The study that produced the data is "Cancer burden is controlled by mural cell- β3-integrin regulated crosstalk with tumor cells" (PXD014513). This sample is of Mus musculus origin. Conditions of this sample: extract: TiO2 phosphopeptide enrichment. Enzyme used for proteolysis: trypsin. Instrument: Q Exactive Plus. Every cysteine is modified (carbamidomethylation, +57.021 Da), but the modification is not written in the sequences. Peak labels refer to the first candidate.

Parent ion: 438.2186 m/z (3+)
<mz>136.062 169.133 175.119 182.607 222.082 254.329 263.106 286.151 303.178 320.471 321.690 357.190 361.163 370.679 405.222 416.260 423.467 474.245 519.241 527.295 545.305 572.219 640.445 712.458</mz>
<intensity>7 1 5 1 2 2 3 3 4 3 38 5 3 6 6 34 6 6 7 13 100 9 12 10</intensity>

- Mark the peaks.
  545.305,y4
416.260,y3
527.295,y4-H2O
572.219,b5
474.245,b5-H3PO4
405.222,b4
175.119,y1
303.178,y2
286.151,y2-NH3

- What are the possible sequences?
  GPIHS(+79.97)PVELQR [firm, 99%]

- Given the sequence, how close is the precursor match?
  The calculated m/z comes out at 438.2185, for an error of +0.2 ppm.

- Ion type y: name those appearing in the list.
  y1, y2, y3 and y4.

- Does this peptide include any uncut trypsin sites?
  No, none.

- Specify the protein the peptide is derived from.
  Nuclear factor interleukin-3-regulated protein (Nfil3, O08750), residues 297 to 307.